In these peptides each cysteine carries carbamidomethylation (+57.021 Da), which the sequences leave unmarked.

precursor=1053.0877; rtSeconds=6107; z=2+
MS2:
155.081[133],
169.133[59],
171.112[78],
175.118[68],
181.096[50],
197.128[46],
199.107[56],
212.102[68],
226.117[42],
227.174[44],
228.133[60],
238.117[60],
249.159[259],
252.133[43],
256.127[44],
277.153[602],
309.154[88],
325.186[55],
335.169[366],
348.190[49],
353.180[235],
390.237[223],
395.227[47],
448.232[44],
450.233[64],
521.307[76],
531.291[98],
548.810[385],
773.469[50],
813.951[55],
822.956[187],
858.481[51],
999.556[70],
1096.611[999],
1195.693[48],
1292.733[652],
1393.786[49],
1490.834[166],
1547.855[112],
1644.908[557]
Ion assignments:
175.118 → y1
448.232 → y4
773.469 → y7
999.556 → y9
1096.611 → y10
548.810 → y10^2+
1292.733 → y12
1393.786 → y13
1490.834 → y14
1547.855 → y15
1644.908 → y16
822.956 → y16^2+
858.481 → y17^2+
277.153 → b2
390.237 → b3
813.951 → y16-H2O^2+
249.159 → a2
155.081 → PG internal
169.133 → PV-CO internal
171.112 → PT-CO internal
181.096 → PT-H2O internal
197.128 → PV internal
199.107 → PT internal
226.117 → APG internal
227.174 → LL internal
238.117 → GPT-H2O internal
252.133 → PGP internal
256.127 → GPT internal
353.180 → PGPT internal
395.227 → PTPV internal
450.233 → PGPTP internal
Leading candidate: YLLAPGPTPVPPEVLLAMAR (confidence 0.99)
Modified residues: none | Calculated monoisotopic mass: 2104.1755 Da | Share of listed intensity explained: 86% | Backbone bonds with an ion: 12 of 19 | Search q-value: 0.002 | Protein: Serine-glyoxylate transaminase (sgaA, A0A0K2GGS4) | Protein positions: 5-24 | Stretches of unproven order: Y1-L2, P9-V10, P12-E13, V14-L16, A17-A19

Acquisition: The specimen is from Nitrospira moscoviensis. Sample conditions: run type: fraction series; strain: M-1; genome: NZ_CP011801.1; material: cells; medium: NOB mineral salts medium with nitrite; setting: membrane bioreactor, steady state; extract: soluble protein fraction, high pH reversed-phase fractionated; fraction: high pH fraction 8. Digested with trypsin. MS instrument: Q Exactive.